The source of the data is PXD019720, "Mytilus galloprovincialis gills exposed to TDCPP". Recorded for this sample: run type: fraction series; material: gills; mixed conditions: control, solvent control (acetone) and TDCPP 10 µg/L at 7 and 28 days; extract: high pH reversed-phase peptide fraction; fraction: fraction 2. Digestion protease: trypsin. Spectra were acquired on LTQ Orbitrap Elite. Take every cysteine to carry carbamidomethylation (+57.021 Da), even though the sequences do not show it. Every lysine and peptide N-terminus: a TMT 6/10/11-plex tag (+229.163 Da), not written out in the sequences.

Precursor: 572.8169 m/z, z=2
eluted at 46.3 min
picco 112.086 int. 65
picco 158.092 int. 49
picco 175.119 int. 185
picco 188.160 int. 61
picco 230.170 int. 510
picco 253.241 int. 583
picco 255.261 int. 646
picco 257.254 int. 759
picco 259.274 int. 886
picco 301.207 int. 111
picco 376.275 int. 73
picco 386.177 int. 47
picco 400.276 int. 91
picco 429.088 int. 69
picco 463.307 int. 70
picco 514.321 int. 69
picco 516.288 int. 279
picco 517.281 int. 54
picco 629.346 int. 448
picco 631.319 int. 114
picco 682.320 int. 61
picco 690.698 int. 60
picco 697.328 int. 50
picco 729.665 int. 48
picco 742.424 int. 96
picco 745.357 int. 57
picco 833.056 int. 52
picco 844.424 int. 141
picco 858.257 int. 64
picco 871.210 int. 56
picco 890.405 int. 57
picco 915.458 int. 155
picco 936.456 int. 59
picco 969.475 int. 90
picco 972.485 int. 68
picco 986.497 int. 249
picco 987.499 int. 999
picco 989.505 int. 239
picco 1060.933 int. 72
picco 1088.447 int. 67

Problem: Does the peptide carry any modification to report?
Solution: No modifications to list.

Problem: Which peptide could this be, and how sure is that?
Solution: AVNDLNNR - 99%

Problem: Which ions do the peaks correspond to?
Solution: {"immonium R-NH3": 112.086, "y1-NH3": 158.092, "y1": 175.119, "tag ion": 230.170, "b1": 301.207, "y3-NH3": 386.177, "b2": 400.276, "b3": 514.321, "y4": 516.288, "b4": 629.346, "y5": 631.319, "b5": 742.424, "y6": 745.357, "y7": 844.424}

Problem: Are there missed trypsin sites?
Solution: Zero missed sites.

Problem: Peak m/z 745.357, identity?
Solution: The m/z 745.357 peak is y6, meaning the last 6 residues (NDLNNR), charge 1+.